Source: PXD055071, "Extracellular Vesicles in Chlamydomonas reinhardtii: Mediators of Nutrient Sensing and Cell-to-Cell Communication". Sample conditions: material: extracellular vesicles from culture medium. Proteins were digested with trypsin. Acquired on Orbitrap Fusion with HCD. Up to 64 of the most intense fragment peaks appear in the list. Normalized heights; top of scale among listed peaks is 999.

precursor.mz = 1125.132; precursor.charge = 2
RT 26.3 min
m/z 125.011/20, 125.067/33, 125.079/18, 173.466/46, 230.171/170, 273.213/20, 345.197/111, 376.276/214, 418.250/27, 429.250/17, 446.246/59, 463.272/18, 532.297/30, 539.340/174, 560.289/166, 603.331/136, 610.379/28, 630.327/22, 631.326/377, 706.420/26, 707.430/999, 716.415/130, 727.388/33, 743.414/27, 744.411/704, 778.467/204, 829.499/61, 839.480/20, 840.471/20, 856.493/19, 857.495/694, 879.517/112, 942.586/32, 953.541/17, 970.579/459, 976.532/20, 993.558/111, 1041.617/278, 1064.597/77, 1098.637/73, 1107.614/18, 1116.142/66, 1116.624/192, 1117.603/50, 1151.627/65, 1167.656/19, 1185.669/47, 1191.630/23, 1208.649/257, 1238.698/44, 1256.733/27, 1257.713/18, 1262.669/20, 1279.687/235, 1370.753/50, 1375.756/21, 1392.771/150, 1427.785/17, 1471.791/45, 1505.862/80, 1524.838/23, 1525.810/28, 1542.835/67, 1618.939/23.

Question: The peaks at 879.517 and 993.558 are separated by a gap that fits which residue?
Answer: Gap: 114.041 | Match: asparagine (N) | Residue mass: 114.043

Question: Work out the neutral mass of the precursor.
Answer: 2248.249 Da; that is (m/z − 1.00728) times 2.

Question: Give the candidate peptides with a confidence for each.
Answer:
1) (tmt)-DTNALLLAGSANTAPAYK(tmt), 0.99

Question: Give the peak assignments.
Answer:
intact tag 230.171
b1 345.197
y1 376.276
a2 418.250
b2 446.246
a3 532.297
y2 539.340
b3 560.289
a4 603.331
y3 610.379
b4 631.326
y4 707.430
a5 716.415
b5-NH3 727.388
b5 744.411
y5 778.467
a6 829.499
b6-H2O 839.480
b6-NH3 840.471
b6 857.495
y6 879.517
a7 942.586
b7 970.579
y7-NH3 976.532
y7 993.558
b8 1041.617
y8 1064.597
b9 1098.637
p-NH3 2+ 1116.624
y9 1151.627
b10-H2O 1167.656
b10 1185.669
y10-NH3 1191.630
y10 1208.649
b11-H2O 1238.698
y11-NH3 1262.669
y11 1279.687
b12 1370.753
y12-NH3 1375.756
y12 1392.771
b13 1471.791
y13 1505.862
b14-H2O 1524.838
b14-NH3 1525.810
b14 1542.835
y14 1618.939

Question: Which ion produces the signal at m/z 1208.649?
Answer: Peak m/z 1208.649 -> y10: the last 10 residues (GSANTAPAYK), charge 1+.

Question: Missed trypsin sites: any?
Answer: No missed sites.

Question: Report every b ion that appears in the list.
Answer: b1, b2, b3, b4, b5, b6, b7, b8, b9, b10, b12, b13 and b14.

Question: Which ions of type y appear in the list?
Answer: y1, y2, y3, y4, y5, y6, y7, y8, y9, y10, y11, y12, y13 and y14.